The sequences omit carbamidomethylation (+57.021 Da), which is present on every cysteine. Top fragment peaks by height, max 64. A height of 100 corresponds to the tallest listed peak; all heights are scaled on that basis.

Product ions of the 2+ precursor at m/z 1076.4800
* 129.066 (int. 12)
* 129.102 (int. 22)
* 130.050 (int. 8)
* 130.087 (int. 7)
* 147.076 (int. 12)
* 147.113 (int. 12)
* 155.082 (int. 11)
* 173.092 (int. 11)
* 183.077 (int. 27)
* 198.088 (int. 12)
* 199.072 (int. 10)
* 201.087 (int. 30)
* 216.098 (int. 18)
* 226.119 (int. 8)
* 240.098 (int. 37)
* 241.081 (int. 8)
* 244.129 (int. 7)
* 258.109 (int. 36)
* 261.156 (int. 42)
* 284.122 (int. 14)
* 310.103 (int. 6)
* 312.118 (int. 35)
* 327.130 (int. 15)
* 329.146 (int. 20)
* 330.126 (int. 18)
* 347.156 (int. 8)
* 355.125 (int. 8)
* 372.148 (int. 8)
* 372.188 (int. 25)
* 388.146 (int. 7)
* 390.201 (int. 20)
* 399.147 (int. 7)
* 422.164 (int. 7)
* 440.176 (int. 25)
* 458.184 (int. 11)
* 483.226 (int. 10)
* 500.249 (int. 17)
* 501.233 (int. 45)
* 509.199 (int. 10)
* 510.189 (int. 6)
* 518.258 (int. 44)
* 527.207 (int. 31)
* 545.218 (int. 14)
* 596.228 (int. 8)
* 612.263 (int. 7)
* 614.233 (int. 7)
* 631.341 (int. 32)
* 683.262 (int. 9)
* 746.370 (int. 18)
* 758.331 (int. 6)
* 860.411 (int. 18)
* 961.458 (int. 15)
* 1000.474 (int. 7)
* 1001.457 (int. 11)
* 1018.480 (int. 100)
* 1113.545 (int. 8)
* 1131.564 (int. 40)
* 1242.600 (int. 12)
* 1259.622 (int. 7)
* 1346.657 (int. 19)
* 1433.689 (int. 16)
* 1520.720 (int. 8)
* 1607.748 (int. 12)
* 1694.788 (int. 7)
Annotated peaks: 129.102 y1-18; 130.087 y1-17; 147.113 y1; 173.092 a2; 183.077 b2-18; 198.088 internal QS-18; 201.087 b2; 216.098 internal QS; 240.098 internal EQ-18; 244.129 y2-17; 258.109 internal EQ; 261.156 y2; 312.118 b3-18; 329.146 internal AEQ; 330.126 b3; 372.148 internal QEN; 372.188 y3-18; 388.146 internal GTND; 390.201 y3; 440.176 b4-18; 458.184 b4; 500.249 y4-18; 501.233 y4-17; 518.258 y4; 527.207 b5-18; 545.218 b5; 631.341 y5; 746.370 y6; 860.411 y7; 961.458 y8; 1000.474 y9-18; 1001.457 y9-17; 1018.480 y9; 1113.545 y10-18; 1131.564 y10; 1242.600 y11-17; 1259.622 y11; 1346.657 y12; 1433.689 y13; 1520.720 y14; 1607.748 y15; 1694.788 y16
Peptide: EAEQSSSSSQIGTNDIQENK
ID confidence: firm, 99%
Competing matches: n/a
Modified residues: none
Formula: C84H138N26O40
Precursor mass error: -5.1 ppm
Neutral mass: 2150.945 Da

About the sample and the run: The study's record names Spodoptera frugiperda and Trichoplusia ni. Conditions of this sample: strain: Sf21; material: cells; extract: tryptic peptides, high pH reversed-phase prefractionated; method: MaxQuant Andromeda peak list, HCD FTMS. Peptides were generated by digestion with trypsin. The peak lists were processed by MaxQuant, which moves fragments of known charge to their 1+ m/z.